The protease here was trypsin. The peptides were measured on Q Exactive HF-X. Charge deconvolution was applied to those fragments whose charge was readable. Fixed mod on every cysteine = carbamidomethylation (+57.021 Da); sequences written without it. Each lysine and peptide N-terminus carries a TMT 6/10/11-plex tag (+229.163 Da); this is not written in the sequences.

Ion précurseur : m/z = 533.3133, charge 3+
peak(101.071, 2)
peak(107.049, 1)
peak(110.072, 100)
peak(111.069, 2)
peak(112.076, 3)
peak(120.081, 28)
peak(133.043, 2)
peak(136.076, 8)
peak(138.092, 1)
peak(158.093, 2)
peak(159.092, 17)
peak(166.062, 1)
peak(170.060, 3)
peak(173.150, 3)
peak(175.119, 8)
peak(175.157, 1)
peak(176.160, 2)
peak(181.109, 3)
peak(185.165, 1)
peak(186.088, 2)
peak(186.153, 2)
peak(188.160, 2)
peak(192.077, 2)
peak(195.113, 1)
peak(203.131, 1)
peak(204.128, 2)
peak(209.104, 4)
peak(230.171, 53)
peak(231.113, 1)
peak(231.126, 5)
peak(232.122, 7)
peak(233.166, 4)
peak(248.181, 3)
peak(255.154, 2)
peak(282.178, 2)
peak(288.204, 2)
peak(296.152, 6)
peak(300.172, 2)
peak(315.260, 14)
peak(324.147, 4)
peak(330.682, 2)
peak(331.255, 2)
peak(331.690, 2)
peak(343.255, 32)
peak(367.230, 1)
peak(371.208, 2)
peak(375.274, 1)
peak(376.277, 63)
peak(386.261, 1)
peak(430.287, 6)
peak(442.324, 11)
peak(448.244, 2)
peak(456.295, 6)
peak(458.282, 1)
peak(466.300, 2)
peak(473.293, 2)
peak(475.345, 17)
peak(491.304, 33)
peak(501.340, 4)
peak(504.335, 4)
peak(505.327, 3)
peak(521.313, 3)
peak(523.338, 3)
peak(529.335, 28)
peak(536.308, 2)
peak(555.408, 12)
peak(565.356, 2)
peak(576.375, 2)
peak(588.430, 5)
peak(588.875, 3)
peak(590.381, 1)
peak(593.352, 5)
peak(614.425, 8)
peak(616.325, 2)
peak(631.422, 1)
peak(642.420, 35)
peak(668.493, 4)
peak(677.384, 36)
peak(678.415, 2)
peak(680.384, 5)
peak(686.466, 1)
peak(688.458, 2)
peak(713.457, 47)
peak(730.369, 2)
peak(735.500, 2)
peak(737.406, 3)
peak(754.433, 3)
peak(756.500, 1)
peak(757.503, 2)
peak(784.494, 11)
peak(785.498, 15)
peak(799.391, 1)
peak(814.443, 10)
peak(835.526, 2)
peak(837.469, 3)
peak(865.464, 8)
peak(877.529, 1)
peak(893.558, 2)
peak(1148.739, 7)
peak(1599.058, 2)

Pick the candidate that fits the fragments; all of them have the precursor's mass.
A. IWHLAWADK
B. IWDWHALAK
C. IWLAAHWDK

Option C, IWLAAHWDK. Tally of matched b and y ions: 4 for A, 4 for B and 9 for C.

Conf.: high
Ion assignments: immonium H (110.072) | immonium W (159.092) | internal AH-CO (181.109) | internal AH (209.104) | whole tag (230.171) | internal HW-CO (296.152) | internal WL (300.172) | a1 (315.260) | internal HW (324.147) | y3-NH3++ (330.682) | b1 (343.255) | internal WLA (371.208) | y1 (376.277) | y2-H2O (473.293) | y2 (491.304) | a2 (501.340) | b2 (529.335) | a3 (614.425) | b3 (642.420) | y3 (677.384) | b4 (713.457) | a5 (756.500) | b5 (784.494) | y4 (814.443)